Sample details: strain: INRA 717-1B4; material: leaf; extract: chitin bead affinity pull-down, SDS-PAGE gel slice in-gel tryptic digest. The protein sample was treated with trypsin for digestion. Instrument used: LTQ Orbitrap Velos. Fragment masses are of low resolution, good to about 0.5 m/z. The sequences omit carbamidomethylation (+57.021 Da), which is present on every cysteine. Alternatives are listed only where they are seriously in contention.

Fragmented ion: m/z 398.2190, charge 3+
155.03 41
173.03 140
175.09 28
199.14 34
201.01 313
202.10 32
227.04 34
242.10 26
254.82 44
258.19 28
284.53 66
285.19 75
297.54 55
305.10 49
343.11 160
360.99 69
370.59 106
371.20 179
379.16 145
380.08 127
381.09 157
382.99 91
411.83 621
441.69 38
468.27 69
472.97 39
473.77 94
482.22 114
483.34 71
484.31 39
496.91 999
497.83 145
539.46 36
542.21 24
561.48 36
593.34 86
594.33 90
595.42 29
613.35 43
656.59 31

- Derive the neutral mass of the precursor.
  A neutral mass of 1191.635 Da follows from (m/z − 1.00728) × 3.

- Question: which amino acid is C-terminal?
  Arginine, written R.

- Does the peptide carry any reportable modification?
  No reportable modification.

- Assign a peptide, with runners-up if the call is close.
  {"AEGIPSVGHAVR": "99%"}

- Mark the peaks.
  [(173.03, "a2+ or y3++"), (175.09, "y1+"), (201.01, "b2+"), (258.19, "b3+"), (343.11, "a4+"), (371.20, "b4+"), (411.83, "y8++"), (482.22, "y4+"), (496.91, "y10++"), (539.46, "y5+"), (561.48, "y11++")]

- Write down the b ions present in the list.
  b2, b3 and b4.

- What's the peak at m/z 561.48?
  m/z 561.48 is labelled y11++, which refers to the last 11 residues (EGIPSVGHAVR), charge 2+.

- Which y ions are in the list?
  y1, y4, y5, y8, y10 and y11.

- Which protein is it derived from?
  CSC1-like protein ERD4 (POPTR_001G358300, B9GJG0, Populus trichocarpa), residues 442 to 453 (not unique: other genes encoding it, 2).